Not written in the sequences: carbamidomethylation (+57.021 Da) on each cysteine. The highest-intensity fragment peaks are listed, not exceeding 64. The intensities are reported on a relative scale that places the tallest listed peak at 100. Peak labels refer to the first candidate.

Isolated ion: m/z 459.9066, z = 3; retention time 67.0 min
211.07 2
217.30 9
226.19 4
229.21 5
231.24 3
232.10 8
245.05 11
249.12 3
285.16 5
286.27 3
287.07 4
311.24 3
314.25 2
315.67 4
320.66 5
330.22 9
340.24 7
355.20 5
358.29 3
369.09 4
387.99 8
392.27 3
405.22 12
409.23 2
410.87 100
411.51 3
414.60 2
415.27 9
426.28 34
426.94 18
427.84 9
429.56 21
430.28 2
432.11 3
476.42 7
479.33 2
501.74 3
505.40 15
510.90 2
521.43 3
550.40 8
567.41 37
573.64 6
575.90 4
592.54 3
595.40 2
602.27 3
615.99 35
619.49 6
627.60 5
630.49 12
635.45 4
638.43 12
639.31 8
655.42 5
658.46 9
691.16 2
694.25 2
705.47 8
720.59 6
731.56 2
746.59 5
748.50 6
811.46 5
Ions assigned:
mz,ion
567.41,y10(2+)
615.99,y11(2+)
426.28,y4
429.56,y8(2+)
505.40,b9(2+)
630.49,y6
245.05,b2
217.30,a2
330.22,a3
232.10,y2
340.24,b3-H2O
748.50,b6
315.67,y6(2+)
635.45,b5
358.29,b3
521.43,b4
510.90,y9(2+)
Best match: FPLYNLGFGHNV
How sure: 90%
Modified residues: none | Molecular formula: C67H92N16O16 | Theoretical neutral mass: 1376.6877 Da | Error: +7.4 ppm | Share of listed intensity explained: 40% | Bond coverage: 9 of 11 | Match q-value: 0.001 | Cleavage: one end was not made by the enzyme | Order not shown by the fragments: G7-F8, N11-V12

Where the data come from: The biological source of the sample is Homo sapiens. The sample: material: blood plasma, immunodepleted of 14 abundant proteins. The digesting enzyme was trypsin. These are CID spectra acquired on LTQ Orbitrap Elite. The fragment scans are low resolution (about ±0.5 m/z).